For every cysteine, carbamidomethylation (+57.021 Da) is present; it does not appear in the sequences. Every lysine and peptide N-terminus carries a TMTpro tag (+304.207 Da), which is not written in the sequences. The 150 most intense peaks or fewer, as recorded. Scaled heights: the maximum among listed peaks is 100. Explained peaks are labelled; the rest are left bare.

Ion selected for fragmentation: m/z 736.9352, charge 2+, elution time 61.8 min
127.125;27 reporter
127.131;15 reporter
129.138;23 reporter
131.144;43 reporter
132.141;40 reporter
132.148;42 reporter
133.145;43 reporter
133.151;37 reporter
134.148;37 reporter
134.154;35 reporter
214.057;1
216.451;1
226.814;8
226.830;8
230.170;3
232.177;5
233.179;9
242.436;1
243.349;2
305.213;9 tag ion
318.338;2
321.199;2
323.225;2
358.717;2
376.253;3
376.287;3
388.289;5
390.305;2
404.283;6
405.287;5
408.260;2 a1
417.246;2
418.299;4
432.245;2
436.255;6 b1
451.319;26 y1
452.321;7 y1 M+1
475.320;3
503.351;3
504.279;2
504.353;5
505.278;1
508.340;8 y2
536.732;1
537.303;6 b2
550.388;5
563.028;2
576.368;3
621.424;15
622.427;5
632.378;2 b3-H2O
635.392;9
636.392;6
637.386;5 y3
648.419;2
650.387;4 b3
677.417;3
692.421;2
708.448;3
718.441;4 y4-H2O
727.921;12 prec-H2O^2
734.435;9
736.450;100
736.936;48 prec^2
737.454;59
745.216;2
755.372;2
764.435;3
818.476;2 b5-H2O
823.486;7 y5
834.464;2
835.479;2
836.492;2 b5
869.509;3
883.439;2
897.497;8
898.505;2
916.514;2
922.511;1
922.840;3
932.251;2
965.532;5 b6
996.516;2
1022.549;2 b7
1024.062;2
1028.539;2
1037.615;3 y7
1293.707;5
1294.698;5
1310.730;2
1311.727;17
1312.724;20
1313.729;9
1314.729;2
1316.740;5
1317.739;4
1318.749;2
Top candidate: MTISVEGK 99%
Modifications: only the fixed ones
Calculated monoisotopic mass: 1471.8565 Da
Precursor error: -0.5 ppm
Share of listed intensity explained: 54%
Backbone bonds with an ion: 6 of 7
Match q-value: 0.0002
Measured neutral mass: 1471.856 Da
Stretches of unproven order: S4-V5

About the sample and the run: Protease for the digest: trypsin. The mass spectrometer was Orbitrap Fusion Lumos.